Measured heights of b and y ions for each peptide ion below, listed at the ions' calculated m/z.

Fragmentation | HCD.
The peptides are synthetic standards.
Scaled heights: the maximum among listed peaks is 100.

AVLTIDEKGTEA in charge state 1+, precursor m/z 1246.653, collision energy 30
(171.113 27.9) [b2]
(284.197 30.2) [b3]
(385.245 66.9) [b4]
(498.329 10.8) [b5]
(505.262 100.0) [y5]
(613.356 13.1) [b6]
(634.304 46.3) [y6]
(742.398 13.4) [b7]
(749.331 47.5) [y7]
(862.415 20.5) [y8]
(870.493 17.0) [b8]
(927.515 54.4) [b9]
(963.463 14.5) [y9]
(1028.562 26.2) [b10]
(1076.547 13.0) [y10]
(1157.605 34.9) [b11]

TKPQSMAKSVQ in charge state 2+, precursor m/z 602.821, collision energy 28
(147.076 20.1) [y1]
(230.150 32.2) [b2]
(246.145 3.8) [y2]
(333.177 1.9) [y3]
(439.724 0.9) [y8++]
(461.272 4.0) [y4]
(488.250 100.0) [y9++]
(529.787 4.8) [b10++]
(532.309 5.3) [y5]
(542.293 0.9) [b5]
(552.298 6.7) [y10++]
(663.349 2.9) [y6]
(673.334 1.3) [b6]
(744.371 1.4) [b7]
(750.381 12.6) [y7]
(872.466 3.0) [b8]
(878.440 3.4) [y8]
(959.498 2.1) [b9]
(975.493 77.4) [y9]
(1058.566 5.1) [b10]

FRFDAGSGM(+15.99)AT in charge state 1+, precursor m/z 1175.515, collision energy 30
(304.177 9.0) [b2]
(451.245 5.1) [b3]
(566.272 100.0) [b4]
(637.309 6.2) [b5]
(694.331 2.4) [b6]
(781.363 2.6) [b7]
(838.384 4.1) [b8]
(985.420 1.8) [b9]
(1028.447 3.5) [y10]
(1056.457 3.1) [b10]

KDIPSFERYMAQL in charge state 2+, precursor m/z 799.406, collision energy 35
(132.102 2.6) [y1]
(244.129 37.1) [b2]
(260.160 2.7) [y2]
(331.198 0.9) [y3]
(357.213 42.8) [b3]
(454.266 1.2) [b4]
(487.259 0.5) [b8++]
(568.790 0.5) [b9++]
(621.303 2.9) [y10++]
(634.311 1.4) [b10++]
(669.829 2.0) [b11++]
(688.366 0.6) [b6]
(733.858 2.0) [b12++]
(781.403 8.5) [y6]
(817.409 0.6) [b7]
(910.445 5.3) [y7]
(973.510 0.7) [b8]
(1057.514 6.7) [y8]
(1136.573 0.9) [b9]
(1144.546 14.0) [y9]
(1241.598 100.0) [y10]
(1267.614 1.2) [b10]
(1338.651 2.9) [b11]
(1354.682 7.9) [y11]
(1469.709 4.0) [y12]

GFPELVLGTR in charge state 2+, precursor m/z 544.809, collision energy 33
(175.119 3.2) [y1]
(205.097 5.5) [b2]
(273.174 0.1) [y5++]
(276.167 1.7) [y2]
(302.150 0.9) [b3]
(329.716 0.2) [y6++]
(333.188 19.1) [y3]
(394.237 0.1) [y7++]
(431.193 1.2) [b4]
(442.764 100.0) [y8++]
(446.272 30.3) [y4]
(544.277 1.3) [b5]
(545.341 31.2) [y5]
(643.345 0.7) [b6]
(658.425 45.9) [y6]
(756.429 0.1) [b7]
(787.467 22.4) [y7]
(884.520 29.4) [y8]